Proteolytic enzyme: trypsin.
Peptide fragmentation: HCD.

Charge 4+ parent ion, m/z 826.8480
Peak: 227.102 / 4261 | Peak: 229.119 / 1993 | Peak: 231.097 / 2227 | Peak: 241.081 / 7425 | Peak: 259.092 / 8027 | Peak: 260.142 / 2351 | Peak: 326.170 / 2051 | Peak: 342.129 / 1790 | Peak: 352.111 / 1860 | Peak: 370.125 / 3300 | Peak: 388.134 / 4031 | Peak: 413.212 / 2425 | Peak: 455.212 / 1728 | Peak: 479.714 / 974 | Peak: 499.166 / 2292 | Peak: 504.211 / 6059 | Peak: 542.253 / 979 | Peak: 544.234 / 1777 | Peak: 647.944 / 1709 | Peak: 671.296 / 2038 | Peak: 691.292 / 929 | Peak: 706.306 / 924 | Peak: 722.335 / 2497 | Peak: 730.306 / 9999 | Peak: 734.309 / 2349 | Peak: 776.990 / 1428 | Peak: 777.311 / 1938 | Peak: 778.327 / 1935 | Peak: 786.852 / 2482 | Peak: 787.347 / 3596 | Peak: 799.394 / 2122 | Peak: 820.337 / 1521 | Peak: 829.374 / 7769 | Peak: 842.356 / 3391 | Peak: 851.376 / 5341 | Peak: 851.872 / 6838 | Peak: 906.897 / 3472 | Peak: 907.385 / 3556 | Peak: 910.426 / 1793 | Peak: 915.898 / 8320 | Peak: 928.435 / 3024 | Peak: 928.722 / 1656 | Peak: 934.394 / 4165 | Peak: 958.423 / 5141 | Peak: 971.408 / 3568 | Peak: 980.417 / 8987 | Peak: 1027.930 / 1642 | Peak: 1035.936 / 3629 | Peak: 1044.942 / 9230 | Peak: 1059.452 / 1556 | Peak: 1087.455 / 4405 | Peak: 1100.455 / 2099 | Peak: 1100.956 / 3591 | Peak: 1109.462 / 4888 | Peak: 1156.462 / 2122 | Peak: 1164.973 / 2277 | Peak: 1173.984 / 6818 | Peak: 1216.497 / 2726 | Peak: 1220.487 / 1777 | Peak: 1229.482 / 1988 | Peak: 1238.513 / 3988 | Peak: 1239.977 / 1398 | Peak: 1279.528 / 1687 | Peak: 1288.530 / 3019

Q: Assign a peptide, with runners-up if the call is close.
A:
#1 MKDEPEVEEEEEEEEEEEKEKEEHEK (99%)

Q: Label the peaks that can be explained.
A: 227.10 -> int(EP) | 229.12 -> int(EV) | 231.10 -> int(EE-CO) | 241.08 -> int(EE-H2O) | 259.09 -> int(EE) | 260.14 -> b2 | 326.17 -> int(PEV) | 342.13 -> int(DEP) | 370.13 -> int(EEE-H2O) | 388.13 -> int(EEE) | 413.21 -> y3 | 455.21 -> int(EPEV) | 479.71 -> b8++ | 504.21 -> b4 | 542.25 -> y4 | 544.23 -> b9++ | 671.30 -> y5 | 722.34 -> y11++ | 730.31 -> b6 | 786.85 -> y12++ | 787.35 -> y12++ isotope | 799.39 -> y6 | 829.37 -> b7 | 851.38 -> y13++ | 851.87 -> y13++ isotope | 906.90 -> y14-H2O++ | 907.39 -> y14-NH3++ | 910.43 -> y7-H2O | 915.90 -> y14++ | 928.44 -> y7 | 934.39 -> y22+++ | 958.42 -> b8 | 971.41 -> y15-H2O++ | 980.42 -> y15++ | 1035.94 -> y16-H2O++ | 1044.94 -> y16++ | 1087.46 -> b9 | 1100.46 -> y17-H2O++ | 1100.96 -> y17-NH3++ | 1109.46 -> y17++ | 1164.97 -> y18-H2O++ | 1173.98 -> y18++ | 1216.50 -> b10 | 1229.48 -> y19-H2O++ | 1238.51 -> y19++ | 1279.53 -> y20-NH3++

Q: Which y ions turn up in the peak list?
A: y3, y4, y5, y6, y7, y11, y12, y13, y14, y15, y16, y17, y18, y19 and y22.

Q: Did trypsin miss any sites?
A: 3 (after K2, K19 and K21).

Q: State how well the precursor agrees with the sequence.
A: With a calculated m/z of 826.8478, the error comes to +0.3 ppm.